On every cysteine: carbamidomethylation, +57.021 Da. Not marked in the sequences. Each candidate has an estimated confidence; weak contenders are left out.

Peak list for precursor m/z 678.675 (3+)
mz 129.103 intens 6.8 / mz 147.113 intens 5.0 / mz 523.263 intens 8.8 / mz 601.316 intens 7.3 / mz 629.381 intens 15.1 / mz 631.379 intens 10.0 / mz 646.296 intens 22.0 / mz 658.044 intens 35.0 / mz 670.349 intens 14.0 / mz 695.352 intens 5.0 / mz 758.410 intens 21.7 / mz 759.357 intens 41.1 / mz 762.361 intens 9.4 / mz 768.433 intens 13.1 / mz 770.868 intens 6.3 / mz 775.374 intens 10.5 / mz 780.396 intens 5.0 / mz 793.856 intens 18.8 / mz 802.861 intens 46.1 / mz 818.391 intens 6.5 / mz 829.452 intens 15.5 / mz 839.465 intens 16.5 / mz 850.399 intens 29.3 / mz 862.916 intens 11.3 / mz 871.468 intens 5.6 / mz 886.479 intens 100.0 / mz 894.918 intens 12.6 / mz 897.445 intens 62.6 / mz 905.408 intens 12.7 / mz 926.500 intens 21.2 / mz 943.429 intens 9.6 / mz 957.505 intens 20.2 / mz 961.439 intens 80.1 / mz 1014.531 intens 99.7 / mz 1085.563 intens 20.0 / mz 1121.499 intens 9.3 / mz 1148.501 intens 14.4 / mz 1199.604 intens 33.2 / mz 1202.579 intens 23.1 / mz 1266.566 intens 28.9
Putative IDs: {"RPM(+15.99)ASSLSDFSAHNSLAVK": "99%"}
Modified residues: oxidation on M3 | Chemical formula: C86H140N26O29S | Theoretical neutral mass: 2033.0000 Da | Explained intensity: 48% | Species: Toxoplasma gondii | Residues whose order the peaks leave open: R1-S6, L7-D9, L16-A17
Peak assignments:
y1-H2O: 129.103
y1: 147.113
y6: 631.379
b6: 646.296
b14²⁺: 759.357
y7: 768.433
b15-H2O²⁺: 793.856
b15²⁺: 802.861
y8: 839.465
b16-H2O²⁺: 850.399
b17²⁺: 894.918
b9-CH4SO: 897.445
y9: 926.500
b9-H2O: 943.429
b9: 961.439
b12-CH4SO: 1202.579
b12: 1266.566
Likely also present: GVGGAGAGAEGNLIGR/2 at m/z 678.35, with y7 758.410, y8 829.452, y10 957.505, y11 1014.531, y12 1085.563, y14 1199.604

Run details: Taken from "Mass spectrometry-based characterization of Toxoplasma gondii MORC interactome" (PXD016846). Organisms in this study: Toxoplasma gondii RH and Toxoplasma gondii PRU. Experimental condition: genotype: HA-Flag-tagged MORC, ku80 knockout; material: parasite cell extract, affinity purified eluate gel band; treatment: anti-FLAG pull-down of MORC. Digest: trypsin.